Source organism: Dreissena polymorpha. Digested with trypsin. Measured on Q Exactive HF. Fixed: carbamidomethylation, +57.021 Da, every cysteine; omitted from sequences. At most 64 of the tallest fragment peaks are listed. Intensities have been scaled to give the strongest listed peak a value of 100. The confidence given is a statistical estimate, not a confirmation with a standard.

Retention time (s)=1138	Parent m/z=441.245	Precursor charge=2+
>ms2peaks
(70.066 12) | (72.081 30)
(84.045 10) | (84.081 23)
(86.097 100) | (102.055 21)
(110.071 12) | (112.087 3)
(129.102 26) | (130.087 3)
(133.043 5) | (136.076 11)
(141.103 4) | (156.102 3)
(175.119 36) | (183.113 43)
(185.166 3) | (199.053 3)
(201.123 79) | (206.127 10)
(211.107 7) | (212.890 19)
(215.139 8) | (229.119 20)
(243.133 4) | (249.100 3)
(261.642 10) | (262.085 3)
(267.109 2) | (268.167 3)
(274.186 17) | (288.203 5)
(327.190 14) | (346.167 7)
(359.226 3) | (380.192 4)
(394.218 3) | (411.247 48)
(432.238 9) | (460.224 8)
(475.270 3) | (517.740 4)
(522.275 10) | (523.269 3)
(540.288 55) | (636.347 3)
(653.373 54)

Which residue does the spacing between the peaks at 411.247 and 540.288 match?
It works out to 129.041, which fits glutamate (E) (residue mass 129.043).

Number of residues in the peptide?
Length: 7 residues.

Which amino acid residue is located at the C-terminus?
R = arginine.

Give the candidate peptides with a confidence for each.
EVIEHVR (0.95)

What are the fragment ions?
72.081 [imm V] | 84.045 [imm E-H2O] | 86.097 [imm L/I] | 102.055 [a1] | 110.071 [imm H] | 112.087 [imm R-NH3] | 175.119 [y1] | 201.123 [a2] | 211.107 [b2-H2O] | 215.139 [internal-IE-CO] | 229.119 [b2] | 243.133 [internal-IE] | 249.100 [internal-EH-H2O] | 261.642 [y4-H2O++] | 267.109 [internal-EH] | 274.186 [y2] | 327.190 [y5++] | 380.192 [internal-IEH] | 394.218 [y3-NH3] | 411.247 [y3] | 432.238 [parent-H2O++] | 522.275 [y4-H2O] | 523.269 [y4-NH3] | 540.288 [y4] | 636.347 [y5-NH3] | 653.373 [y5]

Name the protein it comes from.
Beta-glucuronidase (DPMN_007002, A0A9D4MWH5), residues 465 to 471.

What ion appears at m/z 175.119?
m/z 175.119 is assigned as y1, that is, the last residue (R), charge 1+.

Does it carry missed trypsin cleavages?
None were missed.